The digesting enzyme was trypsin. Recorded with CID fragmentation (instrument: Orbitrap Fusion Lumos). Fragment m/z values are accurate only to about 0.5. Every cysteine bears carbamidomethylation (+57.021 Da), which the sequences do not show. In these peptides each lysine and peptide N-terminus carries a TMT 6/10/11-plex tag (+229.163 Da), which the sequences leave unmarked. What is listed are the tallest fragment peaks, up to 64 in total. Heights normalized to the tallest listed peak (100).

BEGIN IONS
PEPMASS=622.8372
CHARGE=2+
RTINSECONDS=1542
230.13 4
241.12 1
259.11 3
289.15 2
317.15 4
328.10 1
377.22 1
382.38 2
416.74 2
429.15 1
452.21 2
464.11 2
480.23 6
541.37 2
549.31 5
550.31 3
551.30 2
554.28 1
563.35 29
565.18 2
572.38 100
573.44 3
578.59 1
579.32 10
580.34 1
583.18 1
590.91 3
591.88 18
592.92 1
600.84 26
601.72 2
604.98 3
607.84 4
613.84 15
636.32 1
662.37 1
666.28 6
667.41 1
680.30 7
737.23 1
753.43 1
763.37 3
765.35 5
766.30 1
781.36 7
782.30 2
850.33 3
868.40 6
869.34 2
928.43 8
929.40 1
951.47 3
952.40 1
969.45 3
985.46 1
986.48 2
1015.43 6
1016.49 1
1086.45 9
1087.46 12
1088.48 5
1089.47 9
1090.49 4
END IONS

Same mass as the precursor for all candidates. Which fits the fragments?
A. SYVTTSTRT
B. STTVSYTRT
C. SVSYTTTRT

The peptide is SYVTTSTRT (A).

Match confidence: 99%
Peak assignments: {"y(2)-NH3": 259.11, "b(1)": 317.15, "b(2)": 480.23, "b(8)++": 563.35, "y(5)": 565.18, "b(3)": 579.32, "b(3) 13C": 580.34, "parent-H2O++": 613.84, "y(6)": 666.28, "y(6) 13C": 667.41, "b(4)": 680.30, "b(5)-H2O": 763.37, "y(7)": 765.35, "y(7) 13C": 766.30, "b(5)": 781.36, "b(5) 13C": 782.30, "b(6)-H2O": 850.33, "b(6)": 868.40, "b(6) 13C": 869.34, "y(8)": 928.43, "y(8) 13C": 929.40, "b(7)-H2O": 951.47, "b(7)-H2O 13C": 952.40, "b(7)": 969.45}